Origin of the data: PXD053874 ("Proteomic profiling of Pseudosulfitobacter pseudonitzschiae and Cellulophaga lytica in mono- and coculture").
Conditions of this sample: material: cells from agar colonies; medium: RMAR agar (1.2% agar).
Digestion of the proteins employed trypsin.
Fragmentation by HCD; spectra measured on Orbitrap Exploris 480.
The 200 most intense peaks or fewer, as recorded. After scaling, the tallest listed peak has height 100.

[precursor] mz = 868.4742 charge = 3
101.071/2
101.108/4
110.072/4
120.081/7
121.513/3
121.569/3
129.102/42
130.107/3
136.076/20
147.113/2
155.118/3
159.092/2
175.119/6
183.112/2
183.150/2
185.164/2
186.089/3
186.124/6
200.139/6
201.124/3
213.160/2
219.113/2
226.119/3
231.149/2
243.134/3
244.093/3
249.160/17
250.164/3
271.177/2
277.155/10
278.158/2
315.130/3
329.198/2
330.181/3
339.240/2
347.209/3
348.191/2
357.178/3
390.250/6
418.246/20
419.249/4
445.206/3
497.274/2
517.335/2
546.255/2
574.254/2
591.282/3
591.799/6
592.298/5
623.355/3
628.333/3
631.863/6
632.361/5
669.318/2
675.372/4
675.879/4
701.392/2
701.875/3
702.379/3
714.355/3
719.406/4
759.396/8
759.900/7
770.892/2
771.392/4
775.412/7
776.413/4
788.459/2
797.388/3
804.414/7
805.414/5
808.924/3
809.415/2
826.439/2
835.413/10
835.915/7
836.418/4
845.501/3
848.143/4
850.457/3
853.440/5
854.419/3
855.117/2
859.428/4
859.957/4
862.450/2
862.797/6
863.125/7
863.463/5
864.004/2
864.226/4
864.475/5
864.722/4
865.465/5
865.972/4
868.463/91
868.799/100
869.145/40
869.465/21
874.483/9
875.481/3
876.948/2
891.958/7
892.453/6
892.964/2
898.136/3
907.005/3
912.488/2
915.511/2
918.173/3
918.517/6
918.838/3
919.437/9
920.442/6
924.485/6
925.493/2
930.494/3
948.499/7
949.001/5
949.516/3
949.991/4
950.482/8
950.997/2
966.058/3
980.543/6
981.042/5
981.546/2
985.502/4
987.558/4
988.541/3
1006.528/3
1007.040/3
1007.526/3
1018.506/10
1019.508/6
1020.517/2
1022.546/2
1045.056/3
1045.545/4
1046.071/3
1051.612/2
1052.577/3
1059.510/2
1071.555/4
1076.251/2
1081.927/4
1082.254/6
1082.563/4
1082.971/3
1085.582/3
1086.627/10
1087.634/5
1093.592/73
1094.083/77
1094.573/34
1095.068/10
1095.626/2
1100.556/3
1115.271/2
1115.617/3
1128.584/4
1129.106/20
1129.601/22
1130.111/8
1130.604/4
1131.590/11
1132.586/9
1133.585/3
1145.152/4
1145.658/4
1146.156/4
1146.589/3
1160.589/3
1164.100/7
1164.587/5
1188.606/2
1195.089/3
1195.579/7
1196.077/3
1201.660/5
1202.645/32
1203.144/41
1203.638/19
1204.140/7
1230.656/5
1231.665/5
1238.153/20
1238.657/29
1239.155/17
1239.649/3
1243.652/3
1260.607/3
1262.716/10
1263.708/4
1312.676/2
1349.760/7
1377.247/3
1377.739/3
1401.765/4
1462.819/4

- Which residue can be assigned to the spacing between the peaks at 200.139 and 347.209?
  They sit 147.070 apart, and that matches phenylalanine (F) (residue mass 147.068).

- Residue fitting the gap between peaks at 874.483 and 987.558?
  For a gap of 113.075, the match is leucine or isoleucine (L/I), with residue mass 113.084.

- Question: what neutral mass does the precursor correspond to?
  (m/z − 1.00728) × 3 = 2602.401 Da.

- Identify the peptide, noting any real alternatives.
  KAFAPEFLNRIDDVIVFNPLER
Confidence in the match: 0.99

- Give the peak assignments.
  y18^2 (1093.592), y20^2 iso1 (1203.144), y20^2 (1202.645), y21^2 iso1 (1238.657), y19^2 iso1 (1129.601), y19^2 (1129.106), y21^2 (1238.153), b4 (418.246), y20^2 iso2 (1203.638), y21^2 iso2 (1239.155), y9 (1086.627), y7 (874.483), y19^2 iso2 (1130.111), b13^2 (759.396), parent-NH3^3 iso1 (863.125), y20^2 iso3 (1204.140), y6 (775.412), b13^2 iso1 (759.900), Imm-F (120.081), b2 (200.139), y16^2 (980.543), y1 (175.119), a4 (390.250), parent-NH3^3 (862.797), y16^2 iso1 (981.042), parent-NH3^3 iso2 (863.463), y9 iso1 (1087.634), y10 (1201.660), b15^2 (865.465), b18^2 (1045.545), y8 (987.558), a1 (101.108), y6 iso1 (776.413), b15^2 iso1 (865.972), b4 iso1 (419.249), y19^2 iso3 (1130.604), y5 (628.333), b19-NH3^2 (1085.582), y21^2 iso3 (1239.649), b12^2 (701.875), b14^2 (808.924), b3 (347.209), y17^2 (1045.056), y7 iso1 (875.481), b3-NH3 (330.181), int. LE (243.134), b17^2 (988.541), int. FAPE (445.206), y14^2 (850.457), b12^2 iso1 (702.379), y15^2 (907.005), int. VI-CO (185.164), y16^2 iso2 (981.546), b3-H2O (329.198), b2-NH3 (183.112), y4-NH3 (497.274), parent-H2O^3 (862.450), int. VI (213.160), int. AF (219.113)
Probable second peptide in the scan: KVNTYLPNHDTSGLEILILSPLKATEYTLAR (4+), giving b6 (719.406), y7 (853.440), y9 (1052.577), y11 (1262.716), y13 (1462.819)